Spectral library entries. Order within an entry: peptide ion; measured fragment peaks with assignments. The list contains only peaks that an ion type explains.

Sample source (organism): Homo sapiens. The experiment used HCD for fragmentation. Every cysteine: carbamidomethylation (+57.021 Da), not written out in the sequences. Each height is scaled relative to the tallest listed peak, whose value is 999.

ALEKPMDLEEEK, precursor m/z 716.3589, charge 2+
{129.103, 660} "y(1)-H2O"
{130.087, 60} "y(1)-NH3"
{147.113, 105} "y(1)"
{157.134, 365} "a(2)"
{185.129, 200} "b(2)"
{215.140, 35} "internal LE-CO"
{243.134, 30} "internal LE"
{258.147, 185} "y(2)-H2O"
{259.094, 40} "internal EE"
{276.157, 117} "y(2)"
{314.172, 43} "b(3)"
{344.130, 145} "internal PMD"
{387.188, 165} "y(3)-H2O"
{405.197, 67} "y(3)"
{495.729, 23} "y(8)++"
{516.232, 28} "y(4)-H2O"
{534.244, 78} "y(4)"
{559.776, 67} "y(9)++"
{586.255, 77} "internal PMDLE"
{647.330, 221} "y(5)"
{762.351, 88} "y(6)"
{785.389, 38} "b(7)"
{893.406, 70} "y(7)"
{972.441, 87} "y(8)-H2O"
{990.450, 999} "y(8)"
{1118.558, 95} "y(9)"
Confidence: 0.99

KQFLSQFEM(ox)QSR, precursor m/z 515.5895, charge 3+
{120.081, 999} "b(2)-H2O++"
{175.119, 134} "y(1)"
{198.087, 90} "internal SQ-H2O"
{216.098, 190} "internal SQ"
{239.150, 79} "b(2)-H2O"
{240.135, 90} "b(2)-NH3"
{249.123, 114} "internal FE-CO"
{257.160, 56} "b(2)"
{262.151, 252} "y(2)"
{276.134, 76} "internal QF"
{277.117, 98} "internal FE"
{293.671, 60} "b(5)-H2O++"
{357.701, 57} "b(6)-H2O++"
{373.185, 104} "y(3)-NH3"
{389.218, 87} "internal QFL"
{390.210, 386} "y(3)"
{404.229, 267} "b(3)"
{407.182, 130} "y(6)++"
{462.202, 84} "y(7)-H2O++"
{473.247, 528} "y(4)-CH4SO"
{500.288, 69} "b(4)-NH3"
{517.314, 400} "b(4)"
{537.245, 679} "y(4)"
{586.338, 184} "b(5)-H2O"
{602.289, 579} "y(5)-CH4SO"
{648.275, 208} "y(5)-H2O"
{666.287, 732} "y(5)"
{714.396, 97} "b(6)-H2O"
{715.383, 175} "b(6)-NH3"
{732.406, 523} "b(6)"
{749.356, 462} "y(6)-CH4SO"
{813.356, 565} "y(6)"
{879.474, 117} "b(7)"
Confidence: 0.99

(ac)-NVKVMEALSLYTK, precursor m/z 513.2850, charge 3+
{129.103, 312} "y(1)-H2O"
{136.077, 345} "immonium Y"
{147.114, 138} "y(1)"
{157.135, 83} "internal AL-CO"
{173.130, 138} "internal LS-CO"
{185.131, 65} "internal AL"
{201.126, 111} "internal LS"
{230.153, 100} "y(2)-H2O"
{242.152, 80} "b(4)++"
{248.163, 499} "y(2)"
{372.197, 106} "b(6)++"
{411.229, 341} "y(3)"
{483.302, 120} "b(4)"
{524.313, 378} "y(4)"
{611.348, 999} "y(5)"
{614.341, 254} "b(5)"
{724.436, 426} "y(6)"
{743.379, 311} "b(6)"
{814.421, 574} "b(7)"
Confidence: 0.99

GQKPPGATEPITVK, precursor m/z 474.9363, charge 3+
{129.066, 69} "internal GA"
{129.102, 291} "y(1)-H2O"
{130.086, 77} "y(1)-NH3"
{147.113, 136} "y(1)"
{169.061, 165} "b(2)-NH3"
{183.149, 75} "internal PI-CO"
{186.088, 167} "b(2)"
{203.102, 116} "internal TE-CO"
{211.144, 91} "internal PI"
{226.154, 43} "internal KP"
{231.099, 83} "internal TE"
{246.182, 72} "y(2)"
{279.187, 192} "y(5)++"
{294.181, 110} "internal PIT-H2O"
{297.156, 47} "b(3)-NH3"
{310.162, 45} "b(7)-NH3++"
{312.192, 124} "internal PIT"
{323.172, 93} "internal PPGA"
{347.229, 247} "y(3)"
{380.230, 26} "internal KPPG"
{411.231, 52} "b(4)"
{424.221, 58} "internal PPGAT"
{460.313, 73} "y(4)"
{497.781, 47} "y(10)-H2O++"
{506.788, 25} "y(10)++"
{546.308, 122} "y(11)-H2O++"
{548.284, 77} "b(6)-NH3"
{553.259, 75} "internal PPGATE"
{555.314, 223} "y(11)++"
{557.366, 999} "y(5)"
{565.310, 56} "b(6)"
{610.358, 77} "y(12)-H2O++"
{618.339, 36} "b(7)-H2O"
{619.365, 113} "y(12)++"
{636.344, 139} "b(7)"
{668.395, 107} "y(6)-H2O"
{686.408, 134} "y(6)"
{719.389, 89} "b(8)-H2O"
{720.373, 60} "b(8)-NH3"
{737.394, 48} "b(8)"
{787.454, 120} "y(7)"
{866.434, 24} "b(9)"
{915.516, 47} "y(9)"
{994.555, 46} "y(10)-H2O"
{1012.569, 115} "y(10)"
Confidence: 0.99